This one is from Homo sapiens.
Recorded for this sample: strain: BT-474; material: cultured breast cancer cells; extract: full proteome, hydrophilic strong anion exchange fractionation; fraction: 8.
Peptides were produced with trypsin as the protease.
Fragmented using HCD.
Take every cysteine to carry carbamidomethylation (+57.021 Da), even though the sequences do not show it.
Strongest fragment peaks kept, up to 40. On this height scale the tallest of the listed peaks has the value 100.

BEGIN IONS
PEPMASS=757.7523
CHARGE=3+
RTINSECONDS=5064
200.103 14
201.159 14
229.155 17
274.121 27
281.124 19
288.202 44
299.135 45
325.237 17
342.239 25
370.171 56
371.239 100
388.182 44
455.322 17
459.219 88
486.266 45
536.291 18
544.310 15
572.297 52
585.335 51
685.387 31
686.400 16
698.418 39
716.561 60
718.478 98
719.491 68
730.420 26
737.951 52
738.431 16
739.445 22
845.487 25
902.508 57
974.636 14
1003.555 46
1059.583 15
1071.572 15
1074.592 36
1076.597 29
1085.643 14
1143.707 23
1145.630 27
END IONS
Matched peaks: 371.239: y3+ +PVR; 486.266: y4+ +D; 585.335: y5+ +V; 698.418: y6+ +L; 845.487: y7+ +F; 902.508: y8+ +G; 1003.555: y9+ +T; 1074.592: y10+ +A; 1145.630: y11+ +A; 388.182: b4+; 459.219: b5+ +A; 572.297: b6+ +L; 685.387: b7+ +L; 299.135: b3-H2O+; 370.171: b4-H2O+; 544.310: a6+; 200.103: internal AQ
Proposed sequence: [+43.0058]-ATTAALLLEAQAATGFLVDPVR
Confidence: very strong
Theoretical neutral mass: 2270.2270 Da | Bonds covered: 13 of 21 | Source protein: Plectin (PLEC, Q15149) | Location: 3519-3540 | Taxon: Homo sapiens | Observed mass: 2270.235 Da